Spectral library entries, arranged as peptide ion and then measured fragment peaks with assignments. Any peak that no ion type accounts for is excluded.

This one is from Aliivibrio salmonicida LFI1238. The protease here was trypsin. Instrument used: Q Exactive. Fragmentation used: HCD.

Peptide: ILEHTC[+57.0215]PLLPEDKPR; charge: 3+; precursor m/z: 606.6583
741.388(100) y6
371.198(47) y6 2+
400.266(33) y3
754.354(29) b6
964.491(23) b8
515.294(18) y4
644.336(16) y5
272.172(10) y2
854.473(10) y7
175.119(9) y1
663.346(9) y11 2+
199.108(9) internal PE-CO
426.207(8) b7 2+
199.180(7) a2
736.343(6) b6-H2O
851.407(6) b7
227.103(6) internal PE
724.363(5) y6-NH3
594.324(5) b5
936.497(5) a8
Est. probability: 99%

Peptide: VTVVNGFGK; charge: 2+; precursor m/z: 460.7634
72.081(100) imm. V
173.128(36) a2
201.123(21) b2
120.081(14) imm. F
183.113(12) b2-H2O
129.102(10) y1-H2O
621.335(8) y6
204.134(8) y2
522.266(7) y5
147.113(6) y1
84.081(6) imm. K-NH3
282.181(5) b3-H2O
720.403(5) y7
74.061(5) imm. T
171.149(5) internal VV-CO
408.224(4) y4
199.144(3) internal VV
130.086(3) y1-NH3
186.124(2) y2-H2O
351.201(2) y3
Est. probability: 99%

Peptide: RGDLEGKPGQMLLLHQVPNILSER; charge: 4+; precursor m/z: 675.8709
828.456(100) y7
591.986(28) b16 3+
756.399(24) b7
927.525(18) y8
823.445(18) b15 2+
571.284(17) b5
754.916(17) b14 2+
698.374(12) b13 2+
329.157(12) b3
628.302(12) b6
414.732(10) y7 2+
212.103(10) internal PN
283.140(9) internal PGQ
1055.583(9) y9
186.124(9) internal GK
504.277(9) y4
549.300(9) b15 3+
731.405(7) y6
325.187(7) internal QVP
197.128(7) internal VP
641.832(6) b12 2+
266.124(6) internal HQ
391.193(5) y3
1192.643(5) y10
617.362(5) y5
442.240(5) b4
527.264(5) internal PGQML
543.289(4) a5
Est. probability: 99%

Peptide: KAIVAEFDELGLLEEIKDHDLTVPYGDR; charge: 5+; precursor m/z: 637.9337
607.283(100) y5
304.145(34) y5 2+
612.371(30) b6
510.230(24) y4
1003.508(21) b9
347.167(17) y3
807.399(17) y7
412.291(17) b4
483.329(16) b5
245.077(15) internal DE
874.467(13) b8
263.102(12) internal FD
243.134(12) internal EL
706.351(11) y6
920.483(10) y8
950.476(10) y16 2+
300.155(9) internal VAE
893.933(9) y15 2+
313.223(9) b3
392.145(8) internal EFD
1173.605(7) b11
1172.567(6) y10
759.439(6) b7
372.176(6) internal LEE
590.255(5) y5-NH3
295.212(5) b3-H2O
Est. probability: 99%